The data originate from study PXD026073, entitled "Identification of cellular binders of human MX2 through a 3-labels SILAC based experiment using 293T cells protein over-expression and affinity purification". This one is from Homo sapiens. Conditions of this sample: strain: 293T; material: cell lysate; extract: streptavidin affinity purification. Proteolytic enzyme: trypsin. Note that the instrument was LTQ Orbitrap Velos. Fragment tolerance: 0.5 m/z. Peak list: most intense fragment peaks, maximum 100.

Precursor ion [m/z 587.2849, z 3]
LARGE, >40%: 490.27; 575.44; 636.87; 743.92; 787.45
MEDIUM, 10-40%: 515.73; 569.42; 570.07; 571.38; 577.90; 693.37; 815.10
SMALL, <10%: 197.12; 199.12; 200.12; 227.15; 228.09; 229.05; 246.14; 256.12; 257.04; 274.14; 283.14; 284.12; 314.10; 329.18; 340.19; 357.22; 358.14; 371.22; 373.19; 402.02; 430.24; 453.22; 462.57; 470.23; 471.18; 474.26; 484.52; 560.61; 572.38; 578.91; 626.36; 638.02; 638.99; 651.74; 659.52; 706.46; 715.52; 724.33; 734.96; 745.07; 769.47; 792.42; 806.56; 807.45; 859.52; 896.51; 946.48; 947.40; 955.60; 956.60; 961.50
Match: WSTIIE(cam)NNFQEGHK (confidence 15%) / WSTIIENNFQE(cam)GHK (confidence 10%) / WSTIIENNFQEGH(cam)K (confidence 10%)
Neutral mass: 1758.833 Da
Fragment matches (first sequence): 859.52 [y7+] | 430.24 [y7++] | 636.87 [y10++] | 693.37 [y11++] | 743.92 [y12++] | 274.14 [b2+] | 453.22 [y4-NH3+] | 571.38 [y9-H2O++] | 734.96 [y12-H2O++] | 357.22 [b3-H2O+] | 471.18 [b4-NH3+] | 769.47 [b6-H2O+] | 787.45 [b6+ or y13++]